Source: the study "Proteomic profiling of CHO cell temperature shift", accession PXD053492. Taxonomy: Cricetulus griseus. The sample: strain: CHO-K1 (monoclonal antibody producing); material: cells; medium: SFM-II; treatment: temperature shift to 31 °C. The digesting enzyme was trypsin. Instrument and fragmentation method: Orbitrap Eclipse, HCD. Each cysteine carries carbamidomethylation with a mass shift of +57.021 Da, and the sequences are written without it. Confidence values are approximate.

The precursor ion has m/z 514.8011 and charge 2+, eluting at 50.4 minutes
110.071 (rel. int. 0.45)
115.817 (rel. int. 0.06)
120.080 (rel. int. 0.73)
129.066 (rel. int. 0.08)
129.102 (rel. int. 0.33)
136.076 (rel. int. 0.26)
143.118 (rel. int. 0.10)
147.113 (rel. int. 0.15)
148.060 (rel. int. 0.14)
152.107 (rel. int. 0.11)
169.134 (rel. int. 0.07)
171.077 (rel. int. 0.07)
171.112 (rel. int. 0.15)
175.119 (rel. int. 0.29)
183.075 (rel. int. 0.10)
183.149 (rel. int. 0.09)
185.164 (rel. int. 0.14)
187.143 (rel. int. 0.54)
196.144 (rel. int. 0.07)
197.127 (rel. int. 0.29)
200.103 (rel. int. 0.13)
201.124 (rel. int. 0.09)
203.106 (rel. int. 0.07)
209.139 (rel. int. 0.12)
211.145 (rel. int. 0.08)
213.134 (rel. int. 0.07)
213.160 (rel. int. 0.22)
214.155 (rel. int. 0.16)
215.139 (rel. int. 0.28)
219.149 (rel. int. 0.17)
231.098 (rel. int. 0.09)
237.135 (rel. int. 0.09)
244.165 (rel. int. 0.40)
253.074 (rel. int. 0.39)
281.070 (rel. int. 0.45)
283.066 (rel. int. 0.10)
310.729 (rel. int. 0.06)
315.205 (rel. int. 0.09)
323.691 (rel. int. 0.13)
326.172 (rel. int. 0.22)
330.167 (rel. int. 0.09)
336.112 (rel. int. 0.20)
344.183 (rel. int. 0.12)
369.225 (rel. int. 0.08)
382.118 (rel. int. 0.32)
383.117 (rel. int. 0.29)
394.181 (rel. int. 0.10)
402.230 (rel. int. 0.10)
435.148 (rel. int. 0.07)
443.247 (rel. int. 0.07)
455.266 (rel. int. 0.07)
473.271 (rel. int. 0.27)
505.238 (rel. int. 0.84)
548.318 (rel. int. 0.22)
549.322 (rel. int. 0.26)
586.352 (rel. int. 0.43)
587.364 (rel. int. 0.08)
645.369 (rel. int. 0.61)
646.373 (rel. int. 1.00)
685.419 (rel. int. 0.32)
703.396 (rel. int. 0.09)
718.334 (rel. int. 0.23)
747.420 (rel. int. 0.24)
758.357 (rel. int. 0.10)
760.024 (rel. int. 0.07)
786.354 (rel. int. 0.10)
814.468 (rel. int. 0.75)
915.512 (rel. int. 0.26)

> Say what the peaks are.
147.113: y(1)
244.165: y(2)
315.205: y(3)
402.230: y(4)
473.271: y(5)
237.135: y(5)++
586.352: y(6)
685.419: y(7)
814.468: y(8)
915.512: y(9)
215.139: b(2)
344.183: b(3)
443.247: b(4)
129.102: y(1)-H2O
455.266: y(5)-H2O
197.127: b(2)-H2O
326.172: b(3)-H2O
187.143: a(2)
330.167: internal TEV

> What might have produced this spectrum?
1. LTEVIASAPK (very strong)

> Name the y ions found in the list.
y1, y2, y3, y4, y5, y6, y7, y8 and y9.